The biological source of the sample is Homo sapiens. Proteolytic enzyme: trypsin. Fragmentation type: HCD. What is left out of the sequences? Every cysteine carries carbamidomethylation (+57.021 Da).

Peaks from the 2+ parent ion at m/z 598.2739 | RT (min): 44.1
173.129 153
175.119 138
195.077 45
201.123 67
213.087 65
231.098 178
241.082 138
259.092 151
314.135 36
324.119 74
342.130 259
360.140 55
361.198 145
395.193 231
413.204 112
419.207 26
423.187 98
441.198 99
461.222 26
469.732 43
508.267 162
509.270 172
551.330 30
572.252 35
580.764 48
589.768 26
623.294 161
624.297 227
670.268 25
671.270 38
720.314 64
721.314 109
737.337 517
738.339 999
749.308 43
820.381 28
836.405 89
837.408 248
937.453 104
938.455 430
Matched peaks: y1 +R = 175.12 | y2 +W = 361.20 | y3 +F = 508.27 | y4 +D = 623.29 | y5 +N = 737.34 | y6 +V = 836.41 | y7 +T = 937.45 | b2 +EE = 259.09 | b3 +T = 360.14 | y5-NH3 = 720.31 | b2-H2O = 241.08 | b3-H2O = 342.13 | b4-H2O = 441.20 | b6-H2O = 670.27 | a2 = 231.10 | int TV-CO = 173.13 | int TV = 201.12
Sequences that fit:
1) EETVNDFWR: 75%
2) Q[Deamidated]ETVNDFWR: 15%
Precursor neutral mass: 1194.533 Da